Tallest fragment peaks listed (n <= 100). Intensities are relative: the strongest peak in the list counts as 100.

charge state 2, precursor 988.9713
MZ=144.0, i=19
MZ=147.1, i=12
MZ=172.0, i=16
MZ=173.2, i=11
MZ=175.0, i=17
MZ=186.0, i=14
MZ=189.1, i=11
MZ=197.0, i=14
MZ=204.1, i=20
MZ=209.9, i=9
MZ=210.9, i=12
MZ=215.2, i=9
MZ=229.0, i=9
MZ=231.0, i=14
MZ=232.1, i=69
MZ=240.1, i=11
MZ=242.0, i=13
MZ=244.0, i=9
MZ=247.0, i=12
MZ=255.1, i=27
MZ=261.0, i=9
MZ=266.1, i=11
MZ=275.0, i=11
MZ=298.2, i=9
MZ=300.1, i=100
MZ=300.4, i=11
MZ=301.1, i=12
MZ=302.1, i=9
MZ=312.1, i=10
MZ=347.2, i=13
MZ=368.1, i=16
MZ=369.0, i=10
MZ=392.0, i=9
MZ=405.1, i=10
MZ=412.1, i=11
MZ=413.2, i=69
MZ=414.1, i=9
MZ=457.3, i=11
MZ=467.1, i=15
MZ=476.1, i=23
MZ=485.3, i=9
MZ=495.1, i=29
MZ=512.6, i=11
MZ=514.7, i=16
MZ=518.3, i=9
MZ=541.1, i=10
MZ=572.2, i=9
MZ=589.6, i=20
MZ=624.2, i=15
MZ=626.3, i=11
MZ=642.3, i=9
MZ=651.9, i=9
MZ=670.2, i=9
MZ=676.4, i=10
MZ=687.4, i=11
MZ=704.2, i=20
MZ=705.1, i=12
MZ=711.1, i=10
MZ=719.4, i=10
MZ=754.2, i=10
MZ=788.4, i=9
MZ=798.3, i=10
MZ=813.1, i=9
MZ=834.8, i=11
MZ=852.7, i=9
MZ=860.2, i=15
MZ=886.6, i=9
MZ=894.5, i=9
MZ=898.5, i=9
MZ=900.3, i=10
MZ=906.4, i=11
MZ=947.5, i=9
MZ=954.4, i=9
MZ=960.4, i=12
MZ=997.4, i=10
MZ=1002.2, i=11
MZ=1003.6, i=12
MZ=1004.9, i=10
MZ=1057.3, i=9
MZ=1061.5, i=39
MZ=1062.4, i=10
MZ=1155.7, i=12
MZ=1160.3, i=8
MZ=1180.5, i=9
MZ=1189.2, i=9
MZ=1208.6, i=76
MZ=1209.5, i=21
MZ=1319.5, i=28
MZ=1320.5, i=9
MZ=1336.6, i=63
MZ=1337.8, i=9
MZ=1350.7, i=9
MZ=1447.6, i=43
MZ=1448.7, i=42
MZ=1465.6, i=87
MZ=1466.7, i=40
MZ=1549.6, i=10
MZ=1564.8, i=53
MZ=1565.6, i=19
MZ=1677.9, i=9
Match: [Carbamidomethyl]-GGQLVEQFTQQDLEDGR - 70%; alternatively other - 30%
Precursor neutral mass: 1975.928 Da
Marked peaks: 144.0 = a2; 172.0 = b2; 175.0 = y1; 232.1 = y2; 300.1 = b3; 347.2 = y3; 413.2 = b4; 414.1 = b4 iso1; 476.1 = y4; 495.1 = b5-NH3; 572.2 = y5-NH3; 624.2 = b6-NH3; 704.2 = y6; 705.1 = y6 iso1; 898.5 = b8-H2O; 960.4 = y8; 1061.5 = y9; 1062.4 = y9 iso1; 1208.6 = y10; 1209.5 = y10 iso1; 1319.5 = y11-NH3; 1320.5 = y11-NH3 iso1; 1336.6 = y11; 1447.6 = y12-H2O; 1448.7 = y12-H2O iso1; 1465.6 = y12; 1466.7 = y12 iso1; 1564.8 = y13; 1565.6 = y13 iso1; 1677.9 = y14

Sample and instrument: The protein sample was treated with trypsin for digestion. Peptide fragmentation: HCD. Fragment tolerance: 0.5 m/z.